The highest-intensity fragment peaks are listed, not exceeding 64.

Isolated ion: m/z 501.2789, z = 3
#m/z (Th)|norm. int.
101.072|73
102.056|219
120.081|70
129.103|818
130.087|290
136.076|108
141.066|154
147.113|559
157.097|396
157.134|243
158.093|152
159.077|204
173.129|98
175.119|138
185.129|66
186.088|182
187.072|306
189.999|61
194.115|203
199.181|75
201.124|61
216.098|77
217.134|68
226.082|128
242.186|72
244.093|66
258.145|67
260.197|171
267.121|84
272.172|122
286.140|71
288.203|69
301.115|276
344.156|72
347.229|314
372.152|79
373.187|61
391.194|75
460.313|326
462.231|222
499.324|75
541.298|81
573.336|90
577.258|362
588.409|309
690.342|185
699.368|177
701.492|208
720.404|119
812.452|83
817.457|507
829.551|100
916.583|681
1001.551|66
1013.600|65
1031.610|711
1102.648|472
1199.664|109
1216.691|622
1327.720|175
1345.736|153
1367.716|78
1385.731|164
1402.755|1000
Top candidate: VGENADSQIKLSIK (99%)
Monoisotopic mass: 1500.8148 Da | Precursor mass error: +0.1 ppm | Backbone bonds with an ion: 13 of 13
Ions assigned:
| m/z | ion |
|---|---|
| 1402.76 | y13 |
| 129.10 | a2 |
| 1031.61 | y9 |
| 916.58 | y8 |
| 1216.69 | y11 |
| 147.11 | y1 |
| 1102.65 | y10 |
| 157.10 | b2 |
| 460.31 | y4 |
| 347.23 | y3 |
| 588.41 | y5 |
| 187.07 | internal GE |
| 130.09 | y1-NH3 |
| 301.12 | internal GEN |
| 102.06 | imm E |
| 701.49 | y6 |
| 159.08 | internal GE-CO |
| 186.09 | internal NA |
| 1327.72 | y12-H2O |
| 260.20 | y2 |
| 1385.73 | y13-NH3 |
| 1345.74 | y12 |
| 158.09 | internal NA-CO |
| 226.08 | internal EN-H2O |
| 1199.66 | y11-NH3 |
| 829.55 | y7 |
| 173.13 | internal LS-CO |
| 372.15 | internal GENA |
| 216.10 | internal SQ |
| 101.07 | imm Q |
| 242.19 | y2-H2O |
| 286.14 | b3 |
| 258.15 | a3 |
| 244.09 | internal EN |
| 1013.60 | y9-H2O |
| 201.12 | internal LS |

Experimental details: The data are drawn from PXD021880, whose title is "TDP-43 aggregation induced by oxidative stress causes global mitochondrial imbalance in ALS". Sample source (organism): Mus musculus. Protease for the digest: trypsin. The data come from Q Exactive HF. Fragment peaks have been charge-reduced to 1+ wherever their charge could be determined.